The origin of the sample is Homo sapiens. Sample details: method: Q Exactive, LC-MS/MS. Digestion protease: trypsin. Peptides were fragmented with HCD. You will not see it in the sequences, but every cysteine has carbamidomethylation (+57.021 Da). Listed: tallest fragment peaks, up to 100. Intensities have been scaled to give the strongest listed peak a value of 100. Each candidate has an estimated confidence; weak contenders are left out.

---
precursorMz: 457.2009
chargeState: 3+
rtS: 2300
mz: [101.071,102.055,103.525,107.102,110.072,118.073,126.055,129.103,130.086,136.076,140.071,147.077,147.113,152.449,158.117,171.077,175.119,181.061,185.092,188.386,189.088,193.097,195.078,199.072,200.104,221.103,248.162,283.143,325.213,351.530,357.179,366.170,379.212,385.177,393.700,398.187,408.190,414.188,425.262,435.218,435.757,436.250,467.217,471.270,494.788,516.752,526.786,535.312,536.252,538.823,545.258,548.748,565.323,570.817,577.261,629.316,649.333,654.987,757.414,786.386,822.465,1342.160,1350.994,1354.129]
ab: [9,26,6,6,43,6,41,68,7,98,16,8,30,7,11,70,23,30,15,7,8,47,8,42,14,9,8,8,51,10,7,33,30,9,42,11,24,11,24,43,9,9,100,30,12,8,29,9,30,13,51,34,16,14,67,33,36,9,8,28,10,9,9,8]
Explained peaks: 147.113 -> y1 | 248.162 -> y2 | 408.190 -> y3 | 536.252 -> y4 | 649.333 -> y5 | 786.386 -> y6 | 393.700 -> y6^2 | 467.217 -> y7^2 | 548.748 -> y8^2 | 366.170 -> y8^3 | 577.261 -> y9^2 | 385.177 -> y9^3 | 414.188 -> y10^3 | 129.103 -> y1-H2O | 130.086 -> y1-NH3 | 435.218 -> y7-CH4SO^2 | 516.752 -> y8-CH4SO^2 | 545.258 -> y9-CH4SO^2 | 199.072 -> b2-H2O | 102.055 -> a1 | 189.088 -> a2 | 379.212 -> internal HIQ | 398.187 -> internal M[+15.9949]HI | 101.071 -> imm. Q | 110.072 -> imm. H | 136.076 -> imm. Y
First choice: ESGYM[+15.9949]HIQCTK - 99%
Modified residues: oxidation on M5
Chemical formula: C56H88N16O20S2
Theoretical neutral mass: 1368.5802 Da
Cleavages seen: 10 of 10
Observed mass: 1368.581 Da